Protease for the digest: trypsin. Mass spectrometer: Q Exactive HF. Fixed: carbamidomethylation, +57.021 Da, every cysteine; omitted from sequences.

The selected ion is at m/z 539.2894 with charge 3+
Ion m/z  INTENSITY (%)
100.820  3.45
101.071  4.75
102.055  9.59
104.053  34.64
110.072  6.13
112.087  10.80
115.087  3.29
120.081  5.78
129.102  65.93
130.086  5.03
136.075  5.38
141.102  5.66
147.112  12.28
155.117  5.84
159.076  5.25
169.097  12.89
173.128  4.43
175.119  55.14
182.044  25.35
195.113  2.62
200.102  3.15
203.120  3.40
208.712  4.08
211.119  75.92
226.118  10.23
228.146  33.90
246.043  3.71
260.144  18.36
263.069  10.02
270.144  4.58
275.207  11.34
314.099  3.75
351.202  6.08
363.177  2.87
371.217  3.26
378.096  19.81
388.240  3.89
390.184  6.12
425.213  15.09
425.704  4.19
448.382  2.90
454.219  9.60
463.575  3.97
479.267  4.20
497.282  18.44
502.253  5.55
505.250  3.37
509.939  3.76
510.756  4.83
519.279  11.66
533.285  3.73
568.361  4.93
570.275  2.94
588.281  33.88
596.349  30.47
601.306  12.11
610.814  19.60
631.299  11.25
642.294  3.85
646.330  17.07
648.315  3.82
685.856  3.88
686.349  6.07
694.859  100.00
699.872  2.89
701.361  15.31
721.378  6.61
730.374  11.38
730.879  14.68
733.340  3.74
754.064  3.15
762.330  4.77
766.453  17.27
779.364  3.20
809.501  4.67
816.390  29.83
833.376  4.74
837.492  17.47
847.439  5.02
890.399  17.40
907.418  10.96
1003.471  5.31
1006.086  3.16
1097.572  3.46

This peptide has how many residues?
15 residues in total.

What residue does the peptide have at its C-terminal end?
R, that is, arginine.

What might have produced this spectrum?
ARPATVLGAMEMGRR
Confidence in the match: near certain, 99%

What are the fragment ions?
y13 2+ 694.86; b2-NH3 211.12; y1 175.12; M immonium 104.05; b2 228.15; b6 596.35; y11 2+ 610.81; b5 497.28; y4 2+ 260.14; b9 837.49; y8-NH3 890.40; b8 766.45; y12 2+ 646.33; internal PA 169.10; y4 519.28; y5-NH3 631.30; y8 907.42; R-NH3 immonium 112.09; y8 2+ 454.22; E immonium 102.06; b14 2+ 721.38; y6 2+ 390.18; y13-NH3 2+ 686.35; internal PA-CO 141.10; y4-NH3 502.25; y9-NH3 1003.47; y9 2+ 510.76; y6-NH3 762.33; y7-NH3 833.38; a9 809.50; internal PAT 270.14; b5-H2O 479.27; y7 2+ 425.70; y13 3+ 463.58; y3 388.24; y13-H2O 2+ 685.86; y5 648.32; parent-H2O 3+ 533.29; b11 1097.57; y3-NH3 371.22; y6 779.36